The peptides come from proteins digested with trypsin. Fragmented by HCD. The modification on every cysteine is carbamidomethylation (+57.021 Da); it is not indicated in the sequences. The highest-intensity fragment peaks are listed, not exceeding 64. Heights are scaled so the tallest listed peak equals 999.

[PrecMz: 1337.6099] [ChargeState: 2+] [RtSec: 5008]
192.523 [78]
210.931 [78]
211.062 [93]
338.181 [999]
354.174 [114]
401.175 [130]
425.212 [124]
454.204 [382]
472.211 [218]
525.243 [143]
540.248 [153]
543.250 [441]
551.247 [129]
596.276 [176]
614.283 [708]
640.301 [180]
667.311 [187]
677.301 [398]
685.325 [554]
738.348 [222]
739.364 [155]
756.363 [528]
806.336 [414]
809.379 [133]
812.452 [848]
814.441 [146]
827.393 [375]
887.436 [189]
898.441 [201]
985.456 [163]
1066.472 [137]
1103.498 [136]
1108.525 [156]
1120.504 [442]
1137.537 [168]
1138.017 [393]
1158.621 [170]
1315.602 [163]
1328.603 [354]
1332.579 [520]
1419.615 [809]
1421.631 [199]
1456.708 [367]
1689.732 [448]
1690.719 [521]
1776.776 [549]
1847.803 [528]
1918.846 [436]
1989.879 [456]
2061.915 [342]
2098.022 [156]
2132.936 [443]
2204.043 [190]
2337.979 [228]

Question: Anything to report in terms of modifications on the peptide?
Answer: No modifications to list.

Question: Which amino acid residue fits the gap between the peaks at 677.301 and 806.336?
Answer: The residue matching the gap of 129.035 is glutamate (E), residue mass 129.043.

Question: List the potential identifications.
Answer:
- GGGSAAAAAAAAASGGGVSPDNSIEHSDYR	high, 99%

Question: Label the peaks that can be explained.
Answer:
338.18: y2
401.18: b6
454.20: b7-H2O
472.21: b7
525.24: b8-H2O
540.25: y4
543.25: b8
596.28: b9-H2O
614.28: b9
667.31: b10-H2O
677.30: y5
685.33: b10
738.35: b11-H2O
756.36: b11
806.34: y6
809.38: b12-H2O
827.39: b12
898.44: b13
985.46: b14
1066.47: y22^2
1120.50: y9
1137.54: y24^2
1328.60: prec-H2O^2
1332.58: y11
1419.62: y12
1689.73: y16
1776.78: y17
1847.80: y18
1918.85: y19
1989.88: y20

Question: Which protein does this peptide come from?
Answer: Pre-B-cell leukemia transcription factor 2 (PBX2, P40425), residues 133 to 162.